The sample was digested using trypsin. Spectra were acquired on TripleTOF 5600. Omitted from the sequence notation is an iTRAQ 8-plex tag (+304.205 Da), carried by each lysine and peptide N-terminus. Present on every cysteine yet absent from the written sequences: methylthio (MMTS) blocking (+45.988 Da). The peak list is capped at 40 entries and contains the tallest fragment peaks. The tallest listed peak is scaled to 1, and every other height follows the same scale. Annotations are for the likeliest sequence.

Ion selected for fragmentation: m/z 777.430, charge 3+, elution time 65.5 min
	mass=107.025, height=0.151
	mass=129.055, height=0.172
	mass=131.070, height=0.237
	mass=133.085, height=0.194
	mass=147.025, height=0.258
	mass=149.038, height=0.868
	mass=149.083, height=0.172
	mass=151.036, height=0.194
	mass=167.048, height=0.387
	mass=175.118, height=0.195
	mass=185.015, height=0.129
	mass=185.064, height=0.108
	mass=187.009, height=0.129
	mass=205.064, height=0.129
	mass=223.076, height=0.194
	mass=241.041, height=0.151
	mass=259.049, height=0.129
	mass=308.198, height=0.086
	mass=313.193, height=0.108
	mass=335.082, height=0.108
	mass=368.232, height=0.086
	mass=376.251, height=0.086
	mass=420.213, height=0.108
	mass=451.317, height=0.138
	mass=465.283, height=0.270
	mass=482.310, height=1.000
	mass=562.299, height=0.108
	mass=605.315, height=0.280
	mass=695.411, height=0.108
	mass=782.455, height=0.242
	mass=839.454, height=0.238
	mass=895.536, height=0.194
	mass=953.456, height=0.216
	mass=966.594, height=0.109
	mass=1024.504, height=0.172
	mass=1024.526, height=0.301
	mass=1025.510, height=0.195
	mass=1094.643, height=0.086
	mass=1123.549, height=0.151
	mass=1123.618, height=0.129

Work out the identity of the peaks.
175.118	y1
482.310	y4
695.411	y6
782.455	y7
895.536	y8
1094.643	y10
376.251	b1
605.315	b3
953.456	b6
1024.504	b7
1123.549	b8
368.232	y3-NH3
465.283	y4-NH3
308.198	internal-PPL
1025.510	b7 13C

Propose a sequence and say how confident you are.
- ANDYANAVLQALSNVPPLR: very strong

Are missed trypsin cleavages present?
Missed sites: 0.

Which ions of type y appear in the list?
y1, y4, y6, y7, y8 and y10.

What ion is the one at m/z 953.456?
The peak at m/z 953.456 belongs to b6, i.e. the first 6 residues (ANDYAN), charge 1+.